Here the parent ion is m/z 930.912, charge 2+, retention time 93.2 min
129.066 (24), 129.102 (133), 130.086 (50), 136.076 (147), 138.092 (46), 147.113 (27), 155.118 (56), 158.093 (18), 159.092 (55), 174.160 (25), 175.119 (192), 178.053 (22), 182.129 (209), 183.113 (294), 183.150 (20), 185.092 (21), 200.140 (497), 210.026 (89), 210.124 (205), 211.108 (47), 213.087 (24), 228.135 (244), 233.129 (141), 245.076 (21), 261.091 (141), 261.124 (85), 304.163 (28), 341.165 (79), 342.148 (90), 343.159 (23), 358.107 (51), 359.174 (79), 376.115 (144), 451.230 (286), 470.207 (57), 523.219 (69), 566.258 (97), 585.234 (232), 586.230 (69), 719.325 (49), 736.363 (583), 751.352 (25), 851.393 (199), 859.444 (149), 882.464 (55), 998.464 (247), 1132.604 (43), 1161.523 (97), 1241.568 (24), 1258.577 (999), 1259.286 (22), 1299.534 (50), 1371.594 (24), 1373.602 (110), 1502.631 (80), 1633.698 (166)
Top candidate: QVMEDPYFDGIDFER
Chance of being right: 99%
Modifications: none
Theoretical neutral mass: 1859.8036 Da
Intensity explained: 76%
Bonds covered: 12 of 14
Taxon: Toxoplasma gondii
Precursor neutral mass: 1859.809 Da
Order taken from the database: Q1-V2, G10-I11
Annotation:
136.08 → imm Y
158.09 → y1-NH3
175.12 → y1
185.09 → internal DP-CO
200.14 → a2
210.12 → b2-H2O
211.11 → b2-NH3
213.09 → internal DP
228.14 → b2
233.13 → internal PY-CO
245.08 → internal ED
261.09 → internal ME
261.12 → internal PY
304.16 → y2
341.17 → b3-H2O
342.15 → b3-NH3
358.11 → internal MED-H2O
359.17 → b3
376.12 → internal MED
451.23 → y3
470.21 → b4-H2O
523.22 → internal DPYF
566.26 → y4
585.23 → b5-H2O
736.36 → y6
851.39 → y7
998.46 → y8
1161.52 → y9
1258.58 → y10
1373.60 → y11
1633.70 → y13

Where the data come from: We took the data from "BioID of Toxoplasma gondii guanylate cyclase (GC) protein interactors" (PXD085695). This one is from Toxoplasma gondii RH. Conditions of this sample: strain: RH; material: tachyzoites (purified from human foreskin fibroblasts); treatment: biotin 160 µM; time: 18 h; medium: D10 medium on human foreskin fibroblasts; extract: streptavidin pull-down of biotinylated proteins, on-bead trypsin digest. enzyme=trypsin. The instrument used was Q Exactive.